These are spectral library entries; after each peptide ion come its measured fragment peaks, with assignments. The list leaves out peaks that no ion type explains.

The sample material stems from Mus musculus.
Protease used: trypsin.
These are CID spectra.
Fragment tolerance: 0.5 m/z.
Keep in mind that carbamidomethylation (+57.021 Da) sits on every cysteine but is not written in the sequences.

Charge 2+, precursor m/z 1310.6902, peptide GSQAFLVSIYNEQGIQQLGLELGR
[
mz: 474.5, relInt: 0.305, annotation: y4;
mz: 586.2, relInt: 0.133, annotation: b6-H2O;
mz: 644.4, relInt: 0.807, annotation: y6;
mz: 675.4, relInt: 0.188, annotation: a7;
mz: 703.3, relInt: 0.582, annotation: b7;
mz: 757.5, relInt: 0.604, annotation: y7;
mz: 772.2, relInt: 0.119, annotation: b8-H2O;
mz: 868.4, relInt: 0.165, annotation: y8-NH3;
mz: 885.4, relInt: 0.560, annotation: y8;
mz: 959.7, relInt: 0.124, annotation: y17++;
mz: 996.6, relInt: 0.257, annotation: y9-NH3;
mz: 1013.5, relInt: 0.558, annotation: y9;
mz: 1014.5, relInt: 0.325, annotation: y9 iso1;
mz: 1183.6, relInt: 0.262, annotation: y11;
mz: 1292.5, relInt: 0.139, annotation: b12-NH3;
mz: 1293.7, relInt: 0.259, annotation: y12-H2O;
mz: 1420.5, relInt: 0.169, annotation: b13-NH3;
mz: 1423.8, relInt: 0.202, annotation: y13-NH3;
mz: 1437.6, relInt: 0.434, annotation: b13;
mz: 1440.8, relInt: 0.463, annotation: y13;
mz: 1554.8, relInt: 0.344, annotation: y14;
mz: 1607.7, relInt: 0.229, annotation: b15;
mz: 1717.8, relInt: 1.000, annotation: y15;
mz: 1718.8, relInt: 0.466, annotation: y15 iso1;
mz: 1735.6, relInt: 0.216, annotation: b16;
mz: 1814.0, relInt: 0.154, annotation: y16-NH3;
mz: 1830.8, relInt: 0.135, annotation: y16;
mz: 1918.1, relInt: 0.828, annotation: y17;
mz: 1919.0, relInt: 0.890, annotation: y17 iso1;
mz: 1960.0, relInt: 0.264, annotation: b18-NH3;
mz: 1977.1, relInt: 0.197, annotation: b18;
mz: 1977.9, relInt: 0.215, annotation: b18 iso1
]
Match confidence: 99%

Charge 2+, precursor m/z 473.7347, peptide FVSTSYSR
[
mz: 219.2, relInt: 0.400, annotation: a2;
mz: 247.2, relInt: 0.357, annotation: b2;
mz: 262.2, relInt: 0.031, annotation: y2;
mz: 334.2, relInt: 0.049, annotation: b3;
mz: 417.3, relInt: 0.025, annotation: b4-H2O;
mz: 425.3, relInt: 0.048, annotation: y3;
mz: 464.9, relInt: 0.302, annotation: precursor-H2O++;
mz: 512.2, relInt: 0.051, annotation: y4;
mz: 513.2, relInt: 0.015, annotation: y4 iso1;
mz: 613.3, relInt: 0.075, annotation: y5;
mz: 614.3, relInt: 0.021, annotation: y5 iso1;
mz: 700.3, relInt: 1.000, annotation: y6;
mz: 701.3, relInt: 0.330, annotation: y6 iso1
]
Match confidence: 99%

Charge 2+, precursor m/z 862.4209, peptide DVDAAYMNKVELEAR
[
mz: 246.2, relInt: 0.088, annotation: y2;
mz: 312.2, relInt: 0.051, annotation: b3-H2O;
mz: 330.2, relInt: 0.165, annotation: b3;
mz: 373.2, relInt: 0.108, annotation: a4;
mz: 375.2, relInt: 0.096, annotation: y3;
mz: 401.2, relInt: 0.153, annotation: b4;
mz: 472.2, relInt: 0.232, annotation: b5;
mz: 473.1, relInt: 0.052, annotation: b5 iso1;
mz: 488.3, relInt: 0.385, annotation: y4;
mz: 599.3, relInt: 0.129, annotation: y5-H2O;
mz: 617.3, relInt: 0.604, annotation: y5;
mz: 618.3, relInt: 0.152, annotation: y5 iso1;
mz: 626.9, relInt: 0.231, annotation: y10++;
mz: 635.2, relInt: 0.211, annotation: b6;
mz: 636.3, relInt: 0.061, annotation: b6 iso1;
mz: 662.4, relInt: 0.187, annotation: y11++;
mz: 689.0, relInt: 0.068, annotation: y12-H2O++;
mz: 697.8, relInt: 0.456, annotation: y12++;
mz: 716.4, relInt: 0.741, annotation: y6;
mz: 717.4, relInt: 0.162, annotation: y6 iso1;
mz: 748.2, relInt: 0.057, annotation: b7-H2O;
mz: 755.6, relInt: 0.376, annotation: y13++;
mz: 766.3, relInt: 0.147, annotation: b7;
mz: 805.1, relInt: 0.433, annotation: y14++;
mz: 844.6, relInt: 0.459, annotation: y7;
mz: 845.5, relInt: 0.087, annotation: y7 iso1;
mz: 941.4, relInt: 0.110, annotation: y8-NH3;
mz: 958.5, relInt: 0.872, annotation: y8;
mz: 959.5, relInt: 0.311, annotation: y8 iso1;
mz: 1008.4, relInt: 0.049, annotation: b9;
mz: 1072.5, relInt: 0.103, annotation: y9-NH3;
mz: 1073.5, relInt: 0.046, annotation: y9-NH3 iso1;
mz: 1089.6, relInt: 1.000, annotation: y9;
mz: 1090.6, relInt: 0.439, annotation: y9 iso1;
mz: 1107.5, relInt: 0.182, annotation: b10;
mz: 1108.4, relInt: 0.093, annotation: b10 iso1;
mz: 1235.6, relInt: 0.100, annotation: y10-NH3;
mz: 1236.5, relInt: 0.220, annotation: b11;
mz: 1237.5, relInt: 0.099, annotation: b11 iso1;
mz: 1252.7, relInt: 0.892, annotation: y10;
mz: 1253.6, relInt: 0.542, annotation: y10 iso1;
mz: 1323.7, relInt: 0.315, annotation: y11;
mz: 1324.7, relInt: 0.153, annotation: y11 iso1;
mz: 1349.6, relInt: 0.073, annotation: b12;
mz: 1478.6, relInt: 0.194, annotation: b13;
mz: 1479.7, relInt: 0.076, annotation: b13 iso1;
mz: 1509.7, relInt: 0.067, annotation: y13
]
Match confidence: 99%